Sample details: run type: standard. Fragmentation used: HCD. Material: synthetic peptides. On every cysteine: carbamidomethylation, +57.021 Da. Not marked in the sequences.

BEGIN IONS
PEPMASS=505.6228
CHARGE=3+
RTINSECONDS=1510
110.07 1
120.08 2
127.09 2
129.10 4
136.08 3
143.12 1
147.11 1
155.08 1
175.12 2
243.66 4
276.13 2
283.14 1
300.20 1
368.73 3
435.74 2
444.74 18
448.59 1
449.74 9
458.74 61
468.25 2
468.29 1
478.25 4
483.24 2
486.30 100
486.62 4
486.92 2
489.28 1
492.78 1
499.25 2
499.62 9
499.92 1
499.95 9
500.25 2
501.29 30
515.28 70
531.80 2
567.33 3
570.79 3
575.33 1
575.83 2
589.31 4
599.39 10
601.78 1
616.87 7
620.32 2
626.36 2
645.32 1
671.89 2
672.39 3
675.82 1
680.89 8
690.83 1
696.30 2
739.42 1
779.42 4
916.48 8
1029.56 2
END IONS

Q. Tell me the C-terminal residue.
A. Residue: arginine (R).

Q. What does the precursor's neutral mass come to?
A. 1513.847 Da, where the mass equals 3 times (m/z − 1.00728).

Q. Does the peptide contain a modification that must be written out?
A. No, there is none to report.

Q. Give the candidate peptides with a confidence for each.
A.
1) GPQVRGPSHIPTLR (confident)

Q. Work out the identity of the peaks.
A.
- 110.07: imm. H
- 127.09: a2
- 155.08: b2
- 175.12: y1
- 243.66: y4++
- 283.14: b3
- 300.20: y5++
- 368.73: y6++
- 449.74: b9-H2O++
- 458.74: b9++
- 468.29: y4-H2O
- 486.30: y4
- 486.62: y13+++
- 489.28: y9++
- 499.62: parent-H2O+++
- 499.95: parent-H2O+++ M+1
- 515.28: b10++
- 567.33: y10++
- 599.39: y5
- 616.87: y11++
- 671.89: y12-H2O++
- 672.39: y12-NH3++
- 680.89: y12++
- 779.42: b8
- 916.48: b9
- 1029.56: b10